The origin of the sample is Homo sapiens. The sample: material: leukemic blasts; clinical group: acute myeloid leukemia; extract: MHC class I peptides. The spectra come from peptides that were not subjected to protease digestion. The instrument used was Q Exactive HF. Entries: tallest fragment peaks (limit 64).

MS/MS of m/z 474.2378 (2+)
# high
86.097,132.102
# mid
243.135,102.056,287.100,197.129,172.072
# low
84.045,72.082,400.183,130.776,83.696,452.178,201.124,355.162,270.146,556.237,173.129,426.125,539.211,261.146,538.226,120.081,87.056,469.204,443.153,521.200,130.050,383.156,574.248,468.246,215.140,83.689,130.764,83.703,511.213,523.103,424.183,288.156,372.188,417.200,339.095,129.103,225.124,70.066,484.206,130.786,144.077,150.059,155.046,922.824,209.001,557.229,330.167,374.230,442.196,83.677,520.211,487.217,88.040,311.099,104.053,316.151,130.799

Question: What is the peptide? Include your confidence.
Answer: NGDISSLEL
Reliability: 99%

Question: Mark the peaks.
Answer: y1 (132.10); y2 (261.15); y3 (374.23); b2 (172.07); b3 (287.10); b4 (400.18); b5 (487.22); b6 (574.25); y2-H2O (243.14); b2-NH3 (155.05); b4-NH3 (383.16); b5-H2O (469.20); b6-H2O (556.24); b6-NH3 (557.23); a1 (87.06); a2 (144.08); a4 (372.19); internal IS-CO (173.13); internal IS (201.12); internal ISS-H2O (270.15); internal ISS (288.16); internal DIS (316.15); internal SLE (330.17); internal SSLE (417.20); imm(E-H2O) (84.05); imm(L/I) (86.10); imm(D) (88.04); imm(E) (102.06)

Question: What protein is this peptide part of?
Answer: Nuclear receptor coactivator 7 (NCOA7, Q8NI08), residues 886 to 894.

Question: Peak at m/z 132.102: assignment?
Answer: That peak, m/z 132.102, is y1: the last residue (L), charge 1+.

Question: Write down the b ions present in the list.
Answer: b2, b3, b4, b5 and b6.